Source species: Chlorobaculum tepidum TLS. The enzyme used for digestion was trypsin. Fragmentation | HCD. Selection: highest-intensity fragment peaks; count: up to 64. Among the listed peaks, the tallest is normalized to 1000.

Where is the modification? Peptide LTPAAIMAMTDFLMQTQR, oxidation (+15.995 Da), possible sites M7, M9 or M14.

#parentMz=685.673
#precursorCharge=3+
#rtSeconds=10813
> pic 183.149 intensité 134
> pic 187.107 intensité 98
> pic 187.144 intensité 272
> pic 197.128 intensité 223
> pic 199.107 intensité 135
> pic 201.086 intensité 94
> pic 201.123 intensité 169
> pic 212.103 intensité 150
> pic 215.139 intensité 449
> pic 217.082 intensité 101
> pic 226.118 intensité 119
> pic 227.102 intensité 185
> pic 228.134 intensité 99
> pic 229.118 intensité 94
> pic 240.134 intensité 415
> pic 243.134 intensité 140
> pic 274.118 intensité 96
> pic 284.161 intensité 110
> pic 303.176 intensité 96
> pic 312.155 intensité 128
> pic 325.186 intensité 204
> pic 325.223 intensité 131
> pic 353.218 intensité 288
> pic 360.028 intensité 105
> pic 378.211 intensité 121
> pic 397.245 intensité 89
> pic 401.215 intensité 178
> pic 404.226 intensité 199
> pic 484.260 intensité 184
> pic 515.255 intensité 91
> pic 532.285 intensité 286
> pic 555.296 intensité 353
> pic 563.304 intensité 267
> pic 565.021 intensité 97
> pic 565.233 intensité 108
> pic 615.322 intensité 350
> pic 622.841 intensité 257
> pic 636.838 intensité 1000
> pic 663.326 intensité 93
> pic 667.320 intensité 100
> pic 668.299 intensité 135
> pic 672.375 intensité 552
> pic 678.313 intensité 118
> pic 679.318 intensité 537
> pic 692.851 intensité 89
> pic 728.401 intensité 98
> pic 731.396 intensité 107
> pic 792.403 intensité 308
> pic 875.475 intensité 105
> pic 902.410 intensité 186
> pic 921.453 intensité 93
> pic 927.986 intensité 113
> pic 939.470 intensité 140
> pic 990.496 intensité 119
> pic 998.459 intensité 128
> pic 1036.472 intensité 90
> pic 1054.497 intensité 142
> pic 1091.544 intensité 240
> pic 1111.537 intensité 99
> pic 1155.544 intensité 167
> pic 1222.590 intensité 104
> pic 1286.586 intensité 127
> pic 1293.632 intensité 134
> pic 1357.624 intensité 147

LTPAAIMAMTDFLM(+15.99)QTQR, modified at M14. The fragment evidence, y6 at 792.403, y8 at 1054.497 and y9 at 1155.544, agrees with M14 but not with M9. The observation of y5 at 679.318, y6 at 792.403 and y9 at 1155.544 is consistent with M14 and inconsistent with M7.

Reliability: secure
Annotation:
303.176  y2 +QR
404.226  y3 +T
532.285  y4 +Q
679.318  y5 +M(+15.99)
792.403  y6 +L
939.470  y7 +F
1054.497  y8 +D
1155.544  y9 +T
1286.586  y10 +M
1357.624  y11 +A
215.139  b2 +LT
515.255  y4-NH3
615.322  y5-CH4SO
728.401  y6-CH4SO
875.475  y7-CH4SO
921.453  y7-H2O
990.496  y8-CH4SO
1091.544  y9-CH4SO
1222.590  y10-CH4SO
1293.632  y11-CH4SO
197.128  b2-H2O
187.144  a2
240.134  PAA internal
353.218  PAAI internal
484.260  PAAIM internal
555.296  PAAIMA internal